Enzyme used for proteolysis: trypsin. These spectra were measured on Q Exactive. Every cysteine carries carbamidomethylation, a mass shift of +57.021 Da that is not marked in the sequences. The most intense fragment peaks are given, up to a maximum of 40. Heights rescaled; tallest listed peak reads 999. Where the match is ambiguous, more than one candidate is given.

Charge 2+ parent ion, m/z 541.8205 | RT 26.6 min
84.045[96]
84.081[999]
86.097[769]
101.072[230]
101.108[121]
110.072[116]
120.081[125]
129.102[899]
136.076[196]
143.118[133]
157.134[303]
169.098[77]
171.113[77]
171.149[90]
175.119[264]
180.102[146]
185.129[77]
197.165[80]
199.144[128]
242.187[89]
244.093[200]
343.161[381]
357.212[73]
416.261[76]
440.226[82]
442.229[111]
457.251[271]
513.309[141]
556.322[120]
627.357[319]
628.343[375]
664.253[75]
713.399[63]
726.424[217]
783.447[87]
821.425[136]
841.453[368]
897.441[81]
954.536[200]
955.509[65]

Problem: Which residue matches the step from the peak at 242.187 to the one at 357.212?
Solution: The two peaks differ by 115.025; this matches aspartate (D), residue mass 115.027.

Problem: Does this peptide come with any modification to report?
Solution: No, nothing to report.

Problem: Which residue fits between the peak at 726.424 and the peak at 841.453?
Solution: Subtraction gives 115.029, which matches the residue mass of aspartate (D) (115.027).

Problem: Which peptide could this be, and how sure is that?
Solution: {"KLDVAVPANR": "confident"}

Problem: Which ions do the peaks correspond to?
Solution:
175.119,y1
457.251,y4
556.322,y5
627.357,y6
726.424,y7
841.453,y8
954.536,y9
242.187,b2
357.212,b3
440.226,y4-NH3
101.108,a1
84.081,imm K-NH3
86.097,imm L/I

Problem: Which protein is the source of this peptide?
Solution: Metallo-beta-lactamase family protein (MXAN_0179, Q1DFW1), residues 212 to 221.

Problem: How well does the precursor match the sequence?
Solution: Error in ppm: +1.9 (calculated m/z 541.8195).

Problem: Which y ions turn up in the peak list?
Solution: y1, y4, y5, y6, y7, y8 and y9.

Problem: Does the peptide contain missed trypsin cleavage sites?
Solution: 1 altogether: after K1.